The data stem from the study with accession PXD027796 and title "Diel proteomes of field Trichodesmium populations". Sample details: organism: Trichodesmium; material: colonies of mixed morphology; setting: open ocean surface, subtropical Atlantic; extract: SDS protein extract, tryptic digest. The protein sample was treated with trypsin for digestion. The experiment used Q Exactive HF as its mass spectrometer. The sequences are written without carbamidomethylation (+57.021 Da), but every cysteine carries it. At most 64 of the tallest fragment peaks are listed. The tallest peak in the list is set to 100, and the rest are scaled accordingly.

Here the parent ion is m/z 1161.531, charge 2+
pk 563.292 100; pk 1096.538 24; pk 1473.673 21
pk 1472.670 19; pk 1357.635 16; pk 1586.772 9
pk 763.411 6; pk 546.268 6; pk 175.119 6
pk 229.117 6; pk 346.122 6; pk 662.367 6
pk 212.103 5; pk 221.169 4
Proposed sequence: LDSEEYLDNFGFETVPYQR, probability 90%
Calculated monoisotopic mass: 2321.0488 Da; Bonds covered: 8 of 18; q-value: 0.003; Neutral mass: 2321.047 Da; Peptide ends: one end was not made by the enzyme
Assigned peaks:
y1 175.119
b2 229.117
int(SEE) 346.122
y4-NH3 546.268
y4 563.292
y5 662.367
y6 763.411
y9 1096.538
y11 1357.635
y12 1472.670
y12+i 1473.673